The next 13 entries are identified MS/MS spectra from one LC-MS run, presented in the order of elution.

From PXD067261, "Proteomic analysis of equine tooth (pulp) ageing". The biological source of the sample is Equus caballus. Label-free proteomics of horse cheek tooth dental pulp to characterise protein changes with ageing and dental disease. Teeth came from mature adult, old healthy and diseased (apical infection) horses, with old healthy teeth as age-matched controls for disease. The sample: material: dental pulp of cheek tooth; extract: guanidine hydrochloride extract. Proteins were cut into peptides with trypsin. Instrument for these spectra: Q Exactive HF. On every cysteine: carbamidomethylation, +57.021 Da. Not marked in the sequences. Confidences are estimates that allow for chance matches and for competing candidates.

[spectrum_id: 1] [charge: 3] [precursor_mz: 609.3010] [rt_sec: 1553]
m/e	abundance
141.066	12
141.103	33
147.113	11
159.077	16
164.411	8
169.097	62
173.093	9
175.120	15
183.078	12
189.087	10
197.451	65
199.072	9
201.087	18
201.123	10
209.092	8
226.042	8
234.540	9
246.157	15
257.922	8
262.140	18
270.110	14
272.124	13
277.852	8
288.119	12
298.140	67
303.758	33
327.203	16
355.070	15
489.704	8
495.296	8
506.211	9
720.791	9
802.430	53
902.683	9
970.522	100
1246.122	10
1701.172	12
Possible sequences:
  ASEAEAPAEPAPTKVDDK: 0.90
Matched intensity: 46%
What each peak is: 970.522: y9, 298.140: internal-EAP, 802.430: y7, 262.140: y2, 327.203: internal-PTK, 159.077: b2, 270.110: b3-H2O, 272.124: internal-AEA, 141.066: b2-H2O, 288.119: b3, 147.113: y1, 189.087: y3 2+, 495.296: internal-PAPTK

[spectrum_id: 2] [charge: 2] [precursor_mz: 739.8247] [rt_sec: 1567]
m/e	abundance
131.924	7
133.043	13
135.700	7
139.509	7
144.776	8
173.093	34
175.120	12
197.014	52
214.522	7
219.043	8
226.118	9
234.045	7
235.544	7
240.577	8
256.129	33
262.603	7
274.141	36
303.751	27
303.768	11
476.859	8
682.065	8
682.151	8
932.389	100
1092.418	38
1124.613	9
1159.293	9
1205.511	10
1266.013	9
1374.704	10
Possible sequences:
  TATLCPQNCEER: 0.90
Matched intensity: 56%
What each peak is: 932.389: y7, 1092.418: y8, 274.141: b3, 173.093: b2, 256.129: b3-H2O, 133.043: imm. C(cam), 175.120: y1, 1205.511: y9, 226.118: internal-PQ

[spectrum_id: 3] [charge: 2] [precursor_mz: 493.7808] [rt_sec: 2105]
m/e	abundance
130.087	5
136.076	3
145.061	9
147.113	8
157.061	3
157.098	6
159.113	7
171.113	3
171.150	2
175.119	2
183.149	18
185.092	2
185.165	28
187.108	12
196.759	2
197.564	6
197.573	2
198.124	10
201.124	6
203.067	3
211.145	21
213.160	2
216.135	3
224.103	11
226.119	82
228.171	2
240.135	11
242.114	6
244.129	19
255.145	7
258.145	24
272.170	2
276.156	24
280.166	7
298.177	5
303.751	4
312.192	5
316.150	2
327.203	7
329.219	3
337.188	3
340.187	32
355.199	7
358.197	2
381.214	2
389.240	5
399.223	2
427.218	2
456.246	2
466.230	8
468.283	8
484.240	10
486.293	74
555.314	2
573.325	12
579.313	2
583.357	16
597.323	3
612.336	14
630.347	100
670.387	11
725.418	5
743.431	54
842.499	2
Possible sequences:
  GSVIGSPLEK: 0.99
Matched intensity: 82%
What each peak is: 630.347: y6, 226.119: b3-H2O, 486.293: y4, 743.431: y7, 340.187: internal-PLE, 185.165: internal-VI-CO, 276.156: y2, 258.145: y2-H2O, 211.145: internal-PL, 244.129: b3, 183.149: internal-PL-CO, 612.336: y6-H2O, 573.325: y5, 187.108: internal-SV, 224.103: internal-GSP-H2O, 145.061: b2, 468.283: y4-H2O, 147.113: y1, 355.199: internal-IGSP, 159.113: internal-SV-CO, 280.166: internal-SPL-H2O, 242.114: internal-GSP, 157.098: internal-SP-CO, 130.087: y1-NH3, 389.240: y3, 298.177: internal-SPL, 725.418: y7-H2O, 171.113: internal-IG, 216.135: a3, 427.218: internal-SPLE, 213.160: internal-VI, 842.499: y8, 555.314: y5-H2O, 185.092: internal-SP

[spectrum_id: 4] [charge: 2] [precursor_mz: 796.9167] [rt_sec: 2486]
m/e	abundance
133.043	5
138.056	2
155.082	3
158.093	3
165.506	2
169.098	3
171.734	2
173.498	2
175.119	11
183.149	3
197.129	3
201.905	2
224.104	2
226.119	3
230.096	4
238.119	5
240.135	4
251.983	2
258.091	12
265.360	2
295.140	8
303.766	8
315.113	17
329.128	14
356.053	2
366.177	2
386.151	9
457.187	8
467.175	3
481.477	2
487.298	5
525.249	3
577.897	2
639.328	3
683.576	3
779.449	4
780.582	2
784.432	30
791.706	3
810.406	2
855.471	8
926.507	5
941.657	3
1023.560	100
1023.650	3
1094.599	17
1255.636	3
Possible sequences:
  LAGPCAPAAPAEAGLAR: 0.90
Matched intensity: 73%
What each peak is: 1023.560: y11, 784.432: y8, 1094.599: y12, 315.113: internal-GPC, 329.128: internal-PCA, 258.091: internal-PC, 175.119: y1, 386.151: internal-AGPC, 855.471: y9, 487.298: y5, 926.507: y10, 133.043: imm. C(cam), 230.096: internal-PC-CO, 240.135: internal-APA, 226.119: internal-AGP, 158.093: y1-NH3, 155.082: internal-GP, 169.098: internal-AP

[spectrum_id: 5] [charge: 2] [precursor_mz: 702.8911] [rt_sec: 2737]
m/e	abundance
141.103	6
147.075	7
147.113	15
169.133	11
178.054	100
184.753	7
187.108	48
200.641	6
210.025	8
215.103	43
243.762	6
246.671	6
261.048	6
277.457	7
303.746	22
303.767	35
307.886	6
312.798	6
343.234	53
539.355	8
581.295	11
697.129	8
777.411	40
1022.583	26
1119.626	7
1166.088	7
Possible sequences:
  DVAPPSEVAPVPVK: 0.90
Matched intensity: 40%
What each peak is: 343.234: y3, 187.108: a2, 215.103: b2, 1022.583: y10, 147.113: y1, 581.295: internal-PPSEVA, 539.355: y5

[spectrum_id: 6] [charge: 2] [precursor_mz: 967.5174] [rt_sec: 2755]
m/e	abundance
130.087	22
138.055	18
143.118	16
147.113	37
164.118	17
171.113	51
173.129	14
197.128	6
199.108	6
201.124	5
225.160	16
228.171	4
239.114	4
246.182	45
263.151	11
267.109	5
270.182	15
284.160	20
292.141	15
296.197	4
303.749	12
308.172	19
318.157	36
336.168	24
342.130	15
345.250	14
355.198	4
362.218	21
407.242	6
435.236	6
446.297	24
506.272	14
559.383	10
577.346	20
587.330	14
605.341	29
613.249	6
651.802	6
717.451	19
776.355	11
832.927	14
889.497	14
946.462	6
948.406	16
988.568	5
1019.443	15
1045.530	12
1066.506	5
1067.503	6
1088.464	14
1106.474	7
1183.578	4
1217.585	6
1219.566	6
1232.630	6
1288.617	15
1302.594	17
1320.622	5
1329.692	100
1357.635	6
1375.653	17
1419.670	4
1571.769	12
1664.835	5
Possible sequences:
  VAVPTHPEDVGDASLTVVK: 0.99
Matched intensity: 69%
What each peak is: 1329.692: y13, 171.113: b2, 246.182: y2, 147.113: y1, 318.157: internal-PTH-H2O, 605.341: b6, 336.168: internal-PTH, 446.297: y4, 130.087: y1-NH3, 577.346: a6, 717.451: y7, 1375.653: b14, 143.118: a2, 270.182: b3, 342.130: internal-PED, 1288.617: b13, 345.250: y3, 889.497: y9, 173.129: internal-SL-CO, 832.927: y16 2+, 587.330: b6-H2O, 1045.530: b10, 1571.769: b16-H2O, 559.383: y5, 1217.585: b12, 199.108: internal-PT, 1357.635: b14-H2O, 435.236: internal-VPTH, 613.249: internal-PEDVGD, 1232.630: y12, 946.462: b9, 197.128: internal-VP, 1664.835: y16, 201.124: internal-SL, 988.568: y10, 228.171: y2-H2O, 239.114: internal-TH

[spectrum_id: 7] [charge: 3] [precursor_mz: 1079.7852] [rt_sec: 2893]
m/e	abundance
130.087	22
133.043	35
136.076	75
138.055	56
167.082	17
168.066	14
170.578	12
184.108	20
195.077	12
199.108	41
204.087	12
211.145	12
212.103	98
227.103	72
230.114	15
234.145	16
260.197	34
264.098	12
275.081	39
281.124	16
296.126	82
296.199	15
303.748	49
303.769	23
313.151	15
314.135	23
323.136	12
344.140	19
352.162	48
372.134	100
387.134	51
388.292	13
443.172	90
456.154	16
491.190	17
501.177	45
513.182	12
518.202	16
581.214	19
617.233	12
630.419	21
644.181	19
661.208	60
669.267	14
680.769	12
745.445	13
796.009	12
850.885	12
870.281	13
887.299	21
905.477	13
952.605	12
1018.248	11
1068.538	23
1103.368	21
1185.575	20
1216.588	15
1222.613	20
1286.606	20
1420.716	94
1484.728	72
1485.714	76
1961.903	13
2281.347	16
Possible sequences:
  SSPNCAPECNCPESYPTAM[+15.9949]YCDELKLK: 0.90
Matched intensity: 24%
What each peak is: 1420.716: y12-CH4SO, 136.076: imm. Y, 1484.728: y12, 133.043: imm. C(cam), 260.197: y2, 1068.538: y8, 130.087: y1-NH3, 630.419: y5, 1222.613: y10-CH4SO, 1286.606: y10, 745.445: y6, 388.292: y3, 905.477: y7, 617.233: b6

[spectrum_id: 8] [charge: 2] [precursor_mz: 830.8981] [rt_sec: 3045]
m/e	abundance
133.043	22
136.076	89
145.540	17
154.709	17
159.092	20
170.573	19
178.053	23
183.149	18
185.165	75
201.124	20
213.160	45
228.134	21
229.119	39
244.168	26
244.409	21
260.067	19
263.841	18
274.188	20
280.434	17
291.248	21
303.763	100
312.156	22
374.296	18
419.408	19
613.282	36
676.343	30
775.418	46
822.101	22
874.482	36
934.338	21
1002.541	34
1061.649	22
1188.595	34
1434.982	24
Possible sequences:
  LDEDGEQVVCLEVR: 0.99
Matched intensity: 27%
What each peak is: 775.418: y6, 229.119: b2, 874.482: y7, 1002.541: y8, 1188.595: y10, 676.343: y5, 133.043: imm. C(cam), 201.124: a2, 274.188: y2

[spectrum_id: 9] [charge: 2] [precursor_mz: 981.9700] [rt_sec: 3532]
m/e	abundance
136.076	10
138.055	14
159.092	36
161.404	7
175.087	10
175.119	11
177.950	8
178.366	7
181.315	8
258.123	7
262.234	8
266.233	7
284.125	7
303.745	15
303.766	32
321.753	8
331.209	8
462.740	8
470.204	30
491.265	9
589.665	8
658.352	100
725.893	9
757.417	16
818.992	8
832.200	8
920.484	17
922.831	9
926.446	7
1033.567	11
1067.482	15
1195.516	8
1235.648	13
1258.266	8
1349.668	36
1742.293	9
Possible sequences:
  GSDPAWDNSLYVPTEVGR: 0.90
Matched intensity: 54%
What each peak is: 658.352: y6, 159.092: imm. W, 1349.668: y12, 470.204: internal-DPAW, 920.484: y8, 757.417: y7, 175.119: y1, 1033.567: y9, 136.076: imm. Y, 331.209: y3, 258.123: internal-AW, 284.125: internal-DPA

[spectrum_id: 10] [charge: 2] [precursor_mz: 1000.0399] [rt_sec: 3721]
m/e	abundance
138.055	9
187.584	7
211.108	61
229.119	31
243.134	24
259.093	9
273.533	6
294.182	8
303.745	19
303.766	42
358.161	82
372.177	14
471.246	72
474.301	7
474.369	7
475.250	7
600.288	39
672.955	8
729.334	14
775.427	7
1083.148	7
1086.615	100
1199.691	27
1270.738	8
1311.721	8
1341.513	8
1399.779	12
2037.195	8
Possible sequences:
  [+42.0106]-SVELEEALPLTTAEGAAKK: 0.99
Matched intensity: 78%
What each peak is: 1086.615: y11, 358.161: b3, 471.246: b4, 211.108: b2-H2O, 600.288: b5, 229.119: b2, 1199.691: y12, 243.134: internal-EL, 372.177: internal-ELE, 729.334: b6, 1399.779: y14, 259.093: internal-EE, 1270.738: y13, 474.301: y5, 775.427: y8

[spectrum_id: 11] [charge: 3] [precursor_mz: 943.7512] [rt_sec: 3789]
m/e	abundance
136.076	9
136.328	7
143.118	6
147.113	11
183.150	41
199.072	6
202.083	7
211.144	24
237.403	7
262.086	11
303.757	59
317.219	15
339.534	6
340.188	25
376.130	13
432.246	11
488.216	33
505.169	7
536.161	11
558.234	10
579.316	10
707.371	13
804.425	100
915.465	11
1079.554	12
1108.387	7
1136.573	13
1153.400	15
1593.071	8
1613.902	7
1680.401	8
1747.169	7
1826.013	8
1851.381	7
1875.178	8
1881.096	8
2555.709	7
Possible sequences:
  NM[+15.9949]NCIEM[+15.9949]GGNPLENSGFQPGAFDGLK: 0.90
Matched intensity: 66%
What each peak is: 804.425: y8, 183.150: internal-PL-CO, 488.216: internal-PGAFD, 340.188: internal-PLE, 211.144: internal-PL, 317.219: y3, 1153.400: b10, 707.371: y7, 1136.573: y11, 376.130: b3, 1079.554: y10, 262.086: b2, 147.113: y1, 432.246: y4, 536.161: b4, 915.465: y9-NH3, 579.316: y5, 202.083: internal-NS

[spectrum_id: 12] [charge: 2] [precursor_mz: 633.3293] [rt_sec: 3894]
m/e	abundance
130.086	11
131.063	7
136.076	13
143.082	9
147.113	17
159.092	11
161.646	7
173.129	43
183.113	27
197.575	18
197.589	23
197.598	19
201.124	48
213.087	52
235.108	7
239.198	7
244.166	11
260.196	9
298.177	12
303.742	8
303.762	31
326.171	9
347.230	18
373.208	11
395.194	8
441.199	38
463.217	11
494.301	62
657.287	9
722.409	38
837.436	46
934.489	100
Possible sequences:
  ISMPDLDFSLK: 0.99
Matched intensity: 72%
What each peak is: 934.489: y8, 494.301: y4, 213.087: internal-PD, 201.124: b2, 837.436: y7, 173.129: a2, 441.199: internal-PDLD, 722.409: y6, 183.113: b2-H2O, 347.230: y3, 147.113: y1, 130.086: y1-NH3, 463.217: internal-LDFS, 326.171: internal-PDL, 260.196: y2, 235.108: internal-FS

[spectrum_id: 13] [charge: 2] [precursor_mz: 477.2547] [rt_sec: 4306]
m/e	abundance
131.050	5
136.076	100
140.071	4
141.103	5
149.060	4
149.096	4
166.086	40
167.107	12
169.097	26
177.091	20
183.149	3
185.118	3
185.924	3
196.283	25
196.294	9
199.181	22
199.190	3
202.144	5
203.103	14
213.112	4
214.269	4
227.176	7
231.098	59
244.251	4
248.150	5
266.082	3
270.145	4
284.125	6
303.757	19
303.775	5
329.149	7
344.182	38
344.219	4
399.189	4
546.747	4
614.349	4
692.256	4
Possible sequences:
  TELIPAYF: 0.95
Matched intensity: 65%
What each peak is: 136.076: imm. Y, 231.098: b2, 166.086: y1, 344.182: b3, 169.097: internal-PA, 199.181: internal-LI-CO, 203.103: a2, 227.176: internal-LI, 329.149: y2, 141.103: internal-PA-CO